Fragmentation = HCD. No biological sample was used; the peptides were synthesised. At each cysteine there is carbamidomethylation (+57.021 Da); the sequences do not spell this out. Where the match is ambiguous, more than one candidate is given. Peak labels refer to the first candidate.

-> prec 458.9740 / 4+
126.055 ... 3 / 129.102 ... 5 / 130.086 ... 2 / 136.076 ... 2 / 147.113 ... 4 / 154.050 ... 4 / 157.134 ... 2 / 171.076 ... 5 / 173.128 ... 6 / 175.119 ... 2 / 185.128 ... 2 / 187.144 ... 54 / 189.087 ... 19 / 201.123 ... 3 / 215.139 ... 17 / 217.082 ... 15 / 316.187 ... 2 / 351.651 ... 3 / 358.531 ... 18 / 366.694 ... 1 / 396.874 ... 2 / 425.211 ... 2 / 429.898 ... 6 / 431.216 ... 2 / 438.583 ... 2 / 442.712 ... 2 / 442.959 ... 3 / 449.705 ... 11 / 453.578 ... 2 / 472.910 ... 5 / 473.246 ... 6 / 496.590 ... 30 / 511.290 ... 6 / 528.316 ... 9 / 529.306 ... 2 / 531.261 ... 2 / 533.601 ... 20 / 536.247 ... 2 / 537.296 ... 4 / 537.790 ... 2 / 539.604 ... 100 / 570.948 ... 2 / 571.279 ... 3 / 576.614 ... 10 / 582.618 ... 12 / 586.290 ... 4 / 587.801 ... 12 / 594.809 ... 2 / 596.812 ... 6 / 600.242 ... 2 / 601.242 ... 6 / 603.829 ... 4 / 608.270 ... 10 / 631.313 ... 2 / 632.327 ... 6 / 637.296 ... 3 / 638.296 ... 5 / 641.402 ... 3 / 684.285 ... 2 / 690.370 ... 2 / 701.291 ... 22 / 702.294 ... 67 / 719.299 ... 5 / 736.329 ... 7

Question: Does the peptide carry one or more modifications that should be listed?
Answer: No.

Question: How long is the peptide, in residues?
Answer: Residue count: 15.

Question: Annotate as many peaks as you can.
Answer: 175.12: y1 +R | 537.30: y8^2 | 358.53: y8^3 | 594.81: y9^2 +D | 396.87: y9^3 | 429.90: y10^3 +V | 472.91: y11^3 +E | 496.59: y12^3 +A | 539.60: y13^3 +E | 582.62: y14^3 +E | 217.08: b2 +SE | 586.29: y9-NH3^2 | 189.09: a2 | 473.25: y11^3+i

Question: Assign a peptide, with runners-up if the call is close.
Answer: SEEAEVDVRERETQR
Posterior probability: 0.98